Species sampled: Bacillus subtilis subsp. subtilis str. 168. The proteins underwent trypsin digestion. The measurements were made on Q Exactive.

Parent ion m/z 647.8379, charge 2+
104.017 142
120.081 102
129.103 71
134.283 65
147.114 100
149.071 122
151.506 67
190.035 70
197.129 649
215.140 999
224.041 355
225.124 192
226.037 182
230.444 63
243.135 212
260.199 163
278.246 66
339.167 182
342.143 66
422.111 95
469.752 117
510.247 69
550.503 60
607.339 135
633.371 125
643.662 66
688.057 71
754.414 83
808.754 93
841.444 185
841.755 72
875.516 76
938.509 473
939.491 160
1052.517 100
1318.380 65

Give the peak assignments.
147.114 y1+ +K | 260.199 y2+ +I | 607.339 y5+ +AFE | 754.414 y6+ +F | 841.444 y7+ +S | 938.509 y8+ +P | 469.752 y8++ | 243.135 b2+ +EI | 129.103 y1-H2O+ | 225.124 b2-H2O+ | 339.167 b3-H2O+ | 215.140 a2+ | 120.081 immonium F

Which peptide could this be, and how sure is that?
EINPSFAFEIK
Match probability: 99%

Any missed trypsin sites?
None present.

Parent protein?
Porphobilinogen deaminase (hemC, P16616), residues 28 to 38.